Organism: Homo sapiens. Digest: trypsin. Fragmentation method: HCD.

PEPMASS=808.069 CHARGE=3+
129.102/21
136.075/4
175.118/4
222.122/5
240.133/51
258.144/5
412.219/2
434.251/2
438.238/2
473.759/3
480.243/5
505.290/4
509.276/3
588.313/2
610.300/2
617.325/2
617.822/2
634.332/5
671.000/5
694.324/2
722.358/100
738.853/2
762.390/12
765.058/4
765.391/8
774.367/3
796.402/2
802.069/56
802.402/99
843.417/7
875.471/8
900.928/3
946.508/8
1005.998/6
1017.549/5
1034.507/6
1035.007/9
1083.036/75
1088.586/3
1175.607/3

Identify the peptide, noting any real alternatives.
EKPGPLDFEAYSAAALQEAMKR
Estimated confidence: 99%
Other possibilities: nothing close

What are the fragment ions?
| m/z | ion |
|---|---|
| 136.075 | Imm-Y |
| 175.118 | y(1) |
| 240.133 | b(2)-H2O |
| 258.144 | b(2) |
| 412.219 | b(4) |
| 434.251 | y(3) |
| 438.238 | y(7)++ |
| 473.759 | y(8)++ |
| 480.243 | int PGPLD |
| 505.290 | y(4) |
| 509.276 | b(5) |
| 588.313 | y(11)++ |
| 634.332 | y(5) |
| 694.324 | b(13)-H2O++ |
| 722.358 | y(20)+++ |
| 738.853 | b(14)++ |
| 762.390 | y(6) |
| 765.058 | y(21)+++ |
| 765.391 | y(21)+++ M+1 |
| 774.367 | b(15)++ |
| 802.069 | parent-H2O+++ |
| 802.402 | parent-NH3+++ |
| 843.417 | y(15)++ |
| 875.471 | y(7) |
| 900.928 | y(16)++ |
| 946.508 | y(8) |
| 1005.998 | y(18)++ |
| 1017.549 | y(9) |
| 1034.507 | y(19)++ |
| 1035.007 | y(19)++ M+1 |
| 1083.036 | y(20)++ |
| 1088.586 | y(10) |
| 1175.607 | y(11) |